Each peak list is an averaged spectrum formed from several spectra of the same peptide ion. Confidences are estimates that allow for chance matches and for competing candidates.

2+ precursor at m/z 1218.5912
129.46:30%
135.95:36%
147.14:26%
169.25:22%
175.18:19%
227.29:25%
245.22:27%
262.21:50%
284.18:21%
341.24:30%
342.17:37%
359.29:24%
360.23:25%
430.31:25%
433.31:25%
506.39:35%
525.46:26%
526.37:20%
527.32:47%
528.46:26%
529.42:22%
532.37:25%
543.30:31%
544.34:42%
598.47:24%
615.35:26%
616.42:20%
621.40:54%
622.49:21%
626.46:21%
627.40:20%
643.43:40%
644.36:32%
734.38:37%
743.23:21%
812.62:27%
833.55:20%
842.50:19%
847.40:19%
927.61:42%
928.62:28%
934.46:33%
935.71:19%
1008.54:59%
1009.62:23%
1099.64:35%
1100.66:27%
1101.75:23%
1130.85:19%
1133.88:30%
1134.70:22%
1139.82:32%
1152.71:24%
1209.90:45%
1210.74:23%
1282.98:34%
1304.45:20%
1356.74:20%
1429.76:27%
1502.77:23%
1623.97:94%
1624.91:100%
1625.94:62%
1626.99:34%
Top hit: GTPMRPGPVDAYLFSLIDEDDK
Probability: 90%
Bonds covered: 10 of 21
Annotation: 147.14 = y1, 262.21 = y2, 506.39 = y4, 621.40 = y5, 734.38 = y6, 847.40 = y7, 934.46 = y8, 1139.82 = y20++, 543.30 = b5, 1008.54 = b10, 1502.77 = b14, 245.22 = y2-NH3, 360.23 = y3-NH3, 1130.85 = y20-H2O++, 525.46 = b5-H2O, 359.29 = a4 or y3-H2O, 1209.90 = precursor-H2O++, 135.95 = immonium Y, 622.49 = y5 isotope, 1009.62 = b10 isotope

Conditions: Source species: Zea mays. Tandem mass spectra were obtained by HCD. MS2 resolution: low (0.5 m/z tolerance).